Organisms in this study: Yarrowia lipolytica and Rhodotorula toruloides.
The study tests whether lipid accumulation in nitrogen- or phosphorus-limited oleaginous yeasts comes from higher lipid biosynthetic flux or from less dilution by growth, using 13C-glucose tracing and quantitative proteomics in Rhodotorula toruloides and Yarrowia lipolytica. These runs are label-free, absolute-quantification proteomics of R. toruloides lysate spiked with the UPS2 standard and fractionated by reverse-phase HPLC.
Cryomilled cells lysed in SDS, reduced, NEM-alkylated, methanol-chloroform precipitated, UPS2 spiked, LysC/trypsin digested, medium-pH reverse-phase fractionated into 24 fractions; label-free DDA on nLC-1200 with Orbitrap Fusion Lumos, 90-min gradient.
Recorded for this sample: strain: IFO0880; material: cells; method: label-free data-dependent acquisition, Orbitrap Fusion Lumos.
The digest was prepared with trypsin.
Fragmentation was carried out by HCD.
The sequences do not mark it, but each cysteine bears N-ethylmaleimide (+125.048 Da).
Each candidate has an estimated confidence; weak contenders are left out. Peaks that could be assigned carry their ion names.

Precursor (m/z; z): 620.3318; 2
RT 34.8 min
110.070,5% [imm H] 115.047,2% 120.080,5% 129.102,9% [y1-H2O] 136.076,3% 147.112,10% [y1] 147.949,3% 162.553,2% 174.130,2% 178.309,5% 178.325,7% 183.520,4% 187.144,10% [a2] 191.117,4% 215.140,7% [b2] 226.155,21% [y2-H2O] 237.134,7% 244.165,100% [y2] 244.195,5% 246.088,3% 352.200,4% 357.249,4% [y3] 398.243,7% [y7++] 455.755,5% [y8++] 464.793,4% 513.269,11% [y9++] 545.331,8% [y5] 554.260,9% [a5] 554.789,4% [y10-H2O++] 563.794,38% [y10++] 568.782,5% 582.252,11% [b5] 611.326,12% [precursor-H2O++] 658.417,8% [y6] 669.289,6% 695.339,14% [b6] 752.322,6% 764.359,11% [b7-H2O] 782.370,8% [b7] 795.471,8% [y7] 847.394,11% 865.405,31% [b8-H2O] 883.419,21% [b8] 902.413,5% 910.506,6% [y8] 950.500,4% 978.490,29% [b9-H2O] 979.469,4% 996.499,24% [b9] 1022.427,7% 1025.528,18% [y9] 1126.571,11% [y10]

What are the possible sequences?
* ITDDHLSTIPK, confident, 99%

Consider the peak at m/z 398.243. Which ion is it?
The annotation at m/z 398.243 is y7++, which stands for the last 7 residues (HLSTIPK), charge 2+.

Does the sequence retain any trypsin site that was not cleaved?
Missed sites: 0.

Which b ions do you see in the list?
b2, b5, b6, b7, b8 and b9.